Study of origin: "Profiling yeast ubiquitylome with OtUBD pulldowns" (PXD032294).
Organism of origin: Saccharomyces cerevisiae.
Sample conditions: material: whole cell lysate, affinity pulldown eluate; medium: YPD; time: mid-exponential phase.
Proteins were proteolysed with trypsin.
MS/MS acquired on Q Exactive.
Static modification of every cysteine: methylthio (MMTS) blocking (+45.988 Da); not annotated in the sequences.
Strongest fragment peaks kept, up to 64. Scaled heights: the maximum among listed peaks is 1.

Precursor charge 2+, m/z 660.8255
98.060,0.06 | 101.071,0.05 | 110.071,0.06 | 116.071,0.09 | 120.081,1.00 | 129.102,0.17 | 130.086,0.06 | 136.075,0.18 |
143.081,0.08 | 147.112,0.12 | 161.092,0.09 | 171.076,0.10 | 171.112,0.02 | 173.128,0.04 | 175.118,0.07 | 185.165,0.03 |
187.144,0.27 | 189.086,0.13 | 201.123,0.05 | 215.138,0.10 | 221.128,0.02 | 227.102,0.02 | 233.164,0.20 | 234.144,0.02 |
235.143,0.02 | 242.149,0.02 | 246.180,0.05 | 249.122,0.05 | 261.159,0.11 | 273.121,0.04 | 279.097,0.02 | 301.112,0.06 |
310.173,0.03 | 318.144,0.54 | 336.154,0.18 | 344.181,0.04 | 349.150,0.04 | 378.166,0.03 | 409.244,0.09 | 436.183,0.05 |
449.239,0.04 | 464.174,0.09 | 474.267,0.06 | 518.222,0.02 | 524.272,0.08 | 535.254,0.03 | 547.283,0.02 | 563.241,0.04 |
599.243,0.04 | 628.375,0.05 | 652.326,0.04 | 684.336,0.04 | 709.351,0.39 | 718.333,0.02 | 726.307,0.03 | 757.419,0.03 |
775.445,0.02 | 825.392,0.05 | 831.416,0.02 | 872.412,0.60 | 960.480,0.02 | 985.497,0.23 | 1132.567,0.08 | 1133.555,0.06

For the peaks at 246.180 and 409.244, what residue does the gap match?
That is a gap of 163.064, so it matches tyrosine (Y) (residue mass 163.063).

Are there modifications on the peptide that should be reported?
Modifications to report: none.

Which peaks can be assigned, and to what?
101.07 = Q immonium, 120.08 = F immonium, 129.10 = y1-H2O, 130.09 = y1-NH3, 136.08 = Y immonium, 147.11 = y1, 161.09 = a2, 171.08 = b2-H2O, 189.09 = b2, 221.13 = internal-TF-CO, 233.16 = internal-FL-CO, 246.18 = y2, 249.12 = internal-TF, 261.16 = internal-FL, 279.10 = internal-DY, 301.11 = internal-GQD, 318.14 = b3-H2O, 336.15 = b3, 349.15 = internal-YGQ, 378.17 = internal-DYV, 409.24 = y3, 449.24 = b4, 464.17 = internal-YGQD, 524.27 = y4, 652.33 = y5, 709.35 = y6, 872.41 = y7, 985.50 = y8, 1132.57 = y9

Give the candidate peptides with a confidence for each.
STFLYGQDYVK [0.99]